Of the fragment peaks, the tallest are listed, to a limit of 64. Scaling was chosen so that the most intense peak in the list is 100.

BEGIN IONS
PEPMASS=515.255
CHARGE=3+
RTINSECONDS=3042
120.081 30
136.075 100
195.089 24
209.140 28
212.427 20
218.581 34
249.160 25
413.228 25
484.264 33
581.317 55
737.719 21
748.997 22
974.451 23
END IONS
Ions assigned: 413.228 is y3 | 484.264 is y4 | 581.317 is y5 | 974.451 is y8 | 249.160 is a2 | 195.089 is GH internal | 120.081 is imm(F) | 136.075 is imm(Y)
Sequences that fit:
1) YLGHVFDMPAHTR, highly likely
Modifications: none
Molecular formula: C70H102N20O18S
Explained intensity: 72%
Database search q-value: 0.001
Stretches of unproven order: Y1-V5, F6-M8, H11-R13

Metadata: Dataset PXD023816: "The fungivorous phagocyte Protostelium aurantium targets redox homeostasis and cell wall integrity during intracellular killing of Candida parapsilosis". Species in the dataset: Lodderomyces parapsilosis and Planoprotostelium fungivorum. Experimental condition: material: amoeba trophozoite cytoplasmic granules; medium: 2 mM phosphate buffer with Candida parapsilosis as food; extract: 2% acetic acid extract of membrane pellet, 10 kDa concentrated. Proteins were cut into peptides with trypsin. Instrument for these spectra: Q Exactive HF.